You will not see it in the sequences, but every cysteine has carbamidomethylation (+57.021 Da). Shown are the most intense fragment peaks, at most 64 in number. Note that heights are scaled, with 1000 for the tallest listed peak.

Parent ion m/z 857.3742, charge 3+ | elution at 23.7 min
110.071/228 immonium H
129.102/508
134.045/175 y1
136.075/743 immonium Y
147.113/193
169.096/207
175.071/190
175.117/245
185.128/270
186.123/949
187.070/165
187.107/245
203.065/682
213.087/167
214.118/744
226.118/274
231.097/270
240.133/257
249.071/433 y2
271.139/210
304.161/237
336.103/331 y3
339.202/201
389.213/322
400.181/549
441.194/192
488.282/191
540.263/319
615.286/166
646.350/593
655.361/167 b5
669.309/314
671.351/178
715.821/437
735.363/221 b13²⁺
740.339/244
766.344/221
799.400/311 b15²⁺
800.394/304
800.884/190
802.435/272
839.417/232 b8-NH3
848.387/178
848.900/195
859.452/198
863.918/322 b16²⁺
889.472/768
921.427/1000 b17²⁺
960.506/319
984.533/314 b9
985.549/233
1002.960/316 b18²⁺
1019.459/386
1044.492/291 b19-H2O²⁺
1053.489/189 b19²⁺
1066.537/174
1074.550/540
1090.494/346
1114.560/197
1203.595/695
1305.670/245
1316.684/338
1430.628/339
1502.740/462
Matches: {"RFHTLSGGKPQMEGAEDYTESDD": "almost certain"}
Monoisotopic mass: 2569.1027 Da | Bond coverage: 11 of 22 | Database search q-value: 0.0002 | Measured neutral mass: 2569.101 Da | Residues the ladder does not order: R1-L5, S6-K9, P10-E13, G14-A15

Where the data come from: The sample: organism: human gut metagenome; material: feces (ex vivo cultured gut microbiota). Enzymatic digestion was performed using trypsin. Peptides were fragmented with HCD and the spectra were recorded on Orbitrap Exploris 480.